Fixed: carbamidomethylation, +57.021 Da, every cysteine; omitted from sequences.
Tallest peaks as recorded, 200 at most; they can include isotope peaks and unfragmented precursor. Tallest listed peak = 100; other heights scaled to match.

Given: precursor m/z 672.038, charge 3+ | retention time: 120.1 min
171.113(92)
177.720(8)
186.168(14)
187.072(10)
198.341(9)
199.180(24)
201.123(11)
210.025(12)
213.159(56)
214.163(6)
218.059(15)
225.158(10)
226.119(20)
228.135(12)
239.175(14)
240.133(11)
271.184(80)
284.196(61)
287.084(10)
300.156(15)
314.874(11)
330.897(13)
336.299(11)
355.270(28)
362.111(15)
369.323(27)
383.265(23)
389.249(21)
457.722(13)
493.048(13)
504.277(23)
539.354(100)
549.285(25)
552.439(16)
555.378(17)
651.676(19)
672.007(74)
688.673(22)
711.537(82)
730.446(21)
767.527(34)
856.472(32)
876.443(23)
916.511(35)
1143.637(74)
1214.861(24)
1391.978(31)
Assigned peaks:
| m/z | ion |
|---|---|
| 171.113 | b2 |
| 228.135 | internal GLG |
| 284.196 | b3 |
| 300.156 | internal LAD |
| 362.111 | internal CGSG |
| 389.249 | y3 |
| 504.277 | y4 |
| 730.446 | y6 |
| 916.511 | y8 |
| 1143.637 | y11 |
Top candidate: VAIICGSGLGGLADLLDNKK
ID confidence: strong, 90%
Formula: C87H152N24O28S | Calculated mass: 2013.0929 Da | Precursor neutral mass: 2013.092 Da

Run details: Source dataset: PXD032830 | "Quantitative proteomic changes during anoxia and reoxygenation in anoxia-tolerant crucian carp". The sample: organism: Carassius carassius. The digest was prepared with trypsin. The instrument used was Q Exactive.